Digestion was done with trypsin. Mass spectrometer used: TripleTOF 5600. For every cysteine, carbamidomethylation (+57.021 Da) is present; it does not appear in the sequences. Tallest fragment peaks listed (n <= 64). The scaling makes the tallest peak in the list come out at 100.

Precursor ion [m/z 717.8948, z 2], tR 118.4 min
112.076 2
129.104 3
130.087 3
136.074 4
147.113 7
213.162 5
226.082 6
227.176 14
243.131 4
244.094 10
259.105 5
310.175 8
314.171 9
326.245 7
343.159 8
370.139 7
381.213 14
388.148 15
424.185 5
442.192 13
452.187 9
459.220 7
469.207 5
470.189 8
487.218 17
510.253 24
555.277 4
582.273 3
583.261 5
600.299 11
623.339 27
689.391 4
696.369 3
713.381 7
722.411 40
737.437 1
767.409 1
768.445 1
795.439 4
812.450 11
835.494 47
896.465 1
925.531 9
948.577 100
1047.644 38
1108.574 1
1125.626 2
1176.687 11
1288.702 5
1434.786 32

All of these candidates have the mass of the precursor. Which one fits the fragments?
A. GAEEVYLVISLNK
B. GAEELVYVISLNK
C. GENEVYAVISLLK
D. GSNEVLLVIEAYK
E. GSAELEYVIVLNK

It's D: GSNEVLLVIEAYK.

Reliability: 0.99
Explained peaks: 129.10 y1-18, 130.09 y1-17, 136.07 Y immonium, 147.11 y1, 213.16 internal-VL, 226.08 internal-NE-18, 227.18 internal-LL, 244.09 internal-NE, 259.11 b3, 310.18 y2, 314.17 internal-IEA, 326.25 internal-VLL, 343.16 internal-NEV, 370.14 b4-18, 381.21 y3, 388.15 b4, 459.22 a5, 469.21 b5-18, 470.19 b5-17, 487.22 b5, 510.25 y4, 583.26 b6-17, 600.30 b6, 623.34 y5, 689.39 y12(2+), 696.37 b7-17, 713.38 b7, 722.41 y6, 795.44 b8-17, 812.45 b8, 835.49 y7, 925.53 b9, 948.58 y8, 1047.64 y9, 1108.57 b11-17, 1125.63 b11, 1176.69 y10, 1288.70 b12, 1434.79 precursor